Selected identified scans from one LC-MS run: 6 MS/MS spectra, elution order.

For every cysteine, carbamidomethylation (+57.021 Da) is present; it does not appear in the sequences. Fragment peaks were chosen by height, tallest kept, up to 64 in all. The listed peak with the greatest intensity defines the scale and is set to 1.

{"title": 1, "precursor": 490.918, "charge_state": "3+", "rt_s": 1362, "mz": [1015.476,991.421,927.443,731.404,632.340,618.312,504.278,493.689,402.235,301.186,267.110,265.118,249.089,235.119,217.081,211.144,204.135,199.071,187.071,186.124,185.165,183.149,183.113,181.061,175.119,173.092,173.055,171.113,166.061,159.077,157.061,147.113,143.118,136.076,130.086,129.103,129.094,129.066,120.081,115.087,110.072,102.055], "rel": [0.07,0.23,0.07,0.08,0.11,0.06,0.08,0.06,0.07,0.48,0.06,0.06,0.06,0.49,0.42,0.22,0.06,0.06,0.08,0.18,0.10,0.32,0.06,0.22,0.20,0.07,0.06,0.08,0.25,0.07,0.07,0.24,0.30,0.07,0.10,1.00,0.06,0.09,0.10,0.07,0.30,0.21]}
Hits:
- GKPIVGEDGSETPGK | strong
Modifications: none
Peak identities:
129.10  y1-H2O
301.19  y3
147.11  y1
102.06  E immonium
186.12  b2
130.09  y1-NH3
402.24  y4
618.31  y6
204.14  y2

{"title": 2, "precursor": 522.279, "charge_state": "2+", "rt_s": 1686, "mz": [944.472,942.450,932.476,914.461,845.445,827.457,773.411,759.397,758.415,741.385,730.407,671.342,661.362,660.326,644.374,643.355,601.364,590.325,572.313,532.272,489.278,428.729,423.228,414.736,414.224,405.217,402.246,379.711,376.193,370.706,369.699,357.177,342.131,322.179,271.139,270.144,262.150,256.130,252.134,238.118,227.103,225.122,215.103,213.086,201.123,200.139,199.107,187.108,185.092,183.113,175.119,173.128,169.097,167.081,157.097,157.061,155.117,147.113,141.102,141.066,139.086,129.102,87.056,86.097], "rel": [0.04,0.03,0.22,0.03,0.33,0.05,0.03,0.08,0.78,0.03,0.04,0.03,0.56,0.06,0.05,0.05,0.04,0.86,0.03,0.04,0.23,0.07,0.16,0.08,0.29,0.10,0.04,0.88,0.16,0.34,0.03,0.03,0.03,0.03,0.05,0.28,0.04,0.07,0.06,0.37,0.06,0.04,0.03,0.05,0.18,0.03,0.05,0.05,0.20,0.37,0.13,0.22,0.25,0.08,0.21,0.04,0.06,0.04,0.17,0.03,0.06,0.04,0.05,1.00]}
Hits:
- VGNLQEVER | very strong
Modifications: none
Peak identities:
86.10  L/I immonium
157.10  b2
175.12  y1
660.33  y5
139.09  b2-H2O
271.14  b3
87.06  N immonium
532.27  y4
129.10  a2
944.47  y8
773.41  y6

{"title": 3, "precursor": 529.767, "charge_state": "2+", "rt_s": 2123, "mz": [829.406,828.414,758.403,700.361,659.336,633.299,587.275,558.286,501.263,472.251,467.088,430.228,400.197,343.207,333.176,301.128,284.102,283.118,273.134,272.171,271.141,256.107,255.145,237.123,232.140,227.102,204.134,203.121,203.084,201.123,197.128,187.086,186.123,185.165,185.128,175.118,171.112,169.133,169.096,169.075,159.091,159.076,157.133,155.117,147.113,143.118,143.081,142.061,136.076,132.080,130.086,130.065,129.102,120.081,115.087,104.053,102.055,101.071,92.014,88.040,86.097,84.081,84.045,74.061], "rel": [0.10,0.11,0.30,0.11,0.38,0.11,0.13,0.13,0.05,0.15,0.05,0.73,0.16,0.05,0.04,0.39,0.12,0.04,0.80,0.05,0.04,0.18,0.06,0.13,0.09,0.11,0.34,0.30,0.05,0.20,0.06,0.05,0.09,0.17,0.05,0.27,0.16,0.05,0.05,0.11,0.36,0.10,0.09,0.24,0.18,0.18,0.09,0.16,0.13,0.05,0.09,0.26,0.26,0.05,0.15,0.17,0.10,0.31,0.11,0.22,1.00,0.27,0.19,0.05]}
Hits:
- VMQLDEAPR | very strong
Modifications: none
Peak identities:
86.10  L/I immonium
101.07  Q immonium
203.12  a2
175.12  y1
88.04  D immonium
84.05  E-H2O immonium
104.05  M immonium
472.25  b4
587.28  b5
700.36  y6
828.41  y7
102.06  E immonium
255.15  y2-NH3
272.17  y2
343.21  y3

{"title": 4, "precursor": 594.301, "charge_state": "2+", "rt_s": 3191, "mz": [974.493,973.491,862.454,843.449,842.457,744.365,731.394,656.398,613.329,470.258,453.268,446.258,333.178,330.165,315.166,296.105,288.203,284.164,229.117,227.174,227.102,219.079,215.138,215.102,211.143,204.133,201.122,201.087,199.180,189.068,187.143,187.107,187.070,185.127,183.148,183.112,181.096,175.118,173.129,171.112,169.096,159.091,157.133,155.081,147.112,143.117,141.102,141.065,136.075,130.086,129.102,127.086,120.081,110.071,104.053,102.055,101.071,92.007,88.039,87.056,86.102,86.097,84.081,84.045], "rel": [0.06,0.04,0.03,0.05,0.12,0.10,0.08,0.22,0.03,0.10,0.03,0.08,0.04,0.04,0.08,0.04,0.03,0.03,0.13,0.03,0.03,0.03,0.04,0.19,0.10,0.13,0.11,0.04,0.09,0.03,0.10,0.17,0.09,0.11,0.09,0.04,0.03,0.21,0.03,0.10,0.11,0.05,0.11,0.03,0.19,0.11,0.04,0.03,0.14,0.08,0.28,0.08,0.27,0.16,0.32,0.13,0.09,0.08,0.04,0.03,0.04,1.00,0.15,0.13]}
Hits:
- VDMGEPILEGK | very strong
Modifications: none
Peak identities:
86.10  L/I immonium
104.05  M immonium
129.10  y1-H2O
656.40  y6
147.11  y1
215.10  b2
187.11  a2
84.08  K-NH3 immonium
204.13  y2
84.05  E-H2O immonium
102.06  E immonium
842.46  y8
130.09  y1-NH3
446.26  y4
315.17  y3-H2O
333.18  y3
973.49  y9
88.04  D immonium
453.27  int(EPIL)

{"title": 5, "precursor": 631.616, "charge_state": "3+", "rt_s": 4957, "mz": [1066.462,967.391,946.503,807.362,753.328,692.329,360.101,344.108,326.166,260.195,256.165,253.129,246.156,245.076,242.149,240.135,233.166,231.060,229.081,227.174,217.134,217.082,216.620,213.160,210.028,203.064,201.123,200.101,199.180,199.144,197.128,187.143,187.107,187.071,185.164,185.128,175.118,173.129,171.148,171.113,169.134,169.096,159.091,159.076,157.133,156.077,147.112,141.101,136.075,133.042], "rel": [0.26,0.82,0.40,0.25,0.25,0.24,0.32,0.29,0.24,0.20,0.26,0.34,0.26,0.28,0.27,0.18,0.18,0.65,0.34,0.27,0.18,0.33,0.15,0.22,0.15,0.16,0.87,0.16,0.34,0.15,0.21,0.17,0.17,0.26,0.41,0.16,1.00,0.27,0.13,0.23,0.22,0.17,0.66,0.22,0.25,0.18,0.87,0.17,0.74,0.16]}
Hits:
- [+42.0106]-ADDEVAALVCDNGSGMVK | strong
Modifications: acetylation on the N-terminus
Peak identities:
147.11  y1
967.39  y9
229.08  b2
344.11  b3
1066.46  y10
807.36  y8
692.33  y7
133.04  C(cam) immonium

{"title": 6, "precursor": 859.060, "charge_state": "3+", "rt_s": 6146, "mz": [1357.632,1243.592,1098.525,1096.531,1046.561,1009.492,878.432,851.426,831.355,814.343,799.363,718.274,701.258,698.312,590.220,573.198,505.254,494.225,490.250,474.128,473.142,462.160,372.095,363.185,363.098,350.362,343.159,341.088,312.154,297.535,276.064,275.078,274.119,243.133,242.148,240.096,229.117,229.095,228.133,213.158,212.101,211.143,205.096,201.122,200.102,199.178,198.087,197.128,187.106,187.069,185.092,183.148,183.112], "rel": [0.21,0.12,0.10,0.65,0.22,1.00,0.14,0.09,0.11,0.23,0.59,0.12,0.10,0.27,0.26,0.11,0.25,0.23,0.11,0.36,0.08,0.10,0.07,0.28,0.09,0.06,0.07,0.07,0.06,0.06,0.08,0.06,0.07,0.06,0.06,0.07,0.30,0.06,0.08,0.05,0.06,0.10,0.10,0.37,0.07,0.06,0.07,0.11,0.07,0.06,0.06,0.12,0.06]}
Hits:
- QSCDVQLLCNGGFSPLTGFMSEK | very strong
Modifications: only the fixed ones
Peak identities:
1009.49  y9
1096.53  y10
799.36  y7
474.13  b4-NH3
363.19  y3
698.31  y6
590.22  b5
505.25  y9^2
494.23  y4
814.34  b7-NH3
1357.63  y13
1243.59  y11
718.27  b6
183.15  int(PL-CO)
831.36  b7
573.20  b5-NH3
211.14  int(PL)
205.10  int(GF)
701.26  b6-NH3
462.16  int(SCDV)
276.06  int(CD)
228.13  int(VQ)
473.14  b4-H2O
198.09  b2-H2O
343.16  int(DVQ)
274.12  int(LC)
242.15  int(QL)
275.08  int(CN)
185.09  int(SP)

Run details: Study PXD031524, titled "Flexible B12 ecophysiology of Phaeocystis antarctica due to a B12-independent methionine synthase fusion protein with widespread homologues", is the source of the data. This sample is of Phaeocystis antarctica origin. Protease used: trypsin. The instrument was Q Exactive.